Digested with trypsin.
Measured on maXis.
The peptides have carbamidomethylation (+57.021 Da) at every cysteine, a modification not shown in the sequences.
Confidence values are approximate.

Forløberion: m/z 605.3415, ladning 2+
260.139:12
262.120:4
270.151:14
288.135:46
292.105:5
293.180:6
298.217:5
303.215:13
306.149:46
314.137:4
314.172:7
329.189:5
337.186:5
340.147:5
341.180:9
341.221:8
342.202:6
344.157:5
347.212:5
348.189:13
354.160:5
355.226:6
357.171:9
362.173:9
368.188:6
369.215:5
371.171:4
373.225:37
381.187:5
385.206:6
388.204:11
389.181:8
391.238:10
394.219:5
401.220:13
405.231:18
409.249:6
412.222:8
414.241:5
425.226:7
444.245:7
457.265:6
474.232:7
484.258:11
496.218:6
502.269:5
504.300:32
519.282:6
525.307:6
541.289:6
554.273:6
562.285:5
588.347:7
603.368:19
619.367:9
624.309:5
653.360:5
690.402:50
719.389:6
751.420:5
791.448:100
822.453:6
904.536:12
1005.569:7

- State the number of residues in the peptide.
  Residue count: 11.

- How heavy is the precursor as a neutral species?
  Result 1208.668 Da; calc: (m/z − 1.00728) × 2.

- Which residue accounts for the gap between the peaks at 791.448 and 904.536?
  Delta = 113.088; match: leucine or isoleucine (L/I) (residue mass 113.084).

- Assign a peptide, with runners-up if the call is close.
  FGTITSVVVMR - confident

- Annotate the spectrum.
  405.231 = y3, 504.300 = y4, 603.368 = y5, 690.402 = y6, 791.448 = y7, 904.536 = y8, 306.149 = b3, 388.204 = y3-17, 337.186 = y6-17^2, 288.135 = b3-18, 401.220 = b4-18, 502.269 = b5-18, 298.217 = VVV internal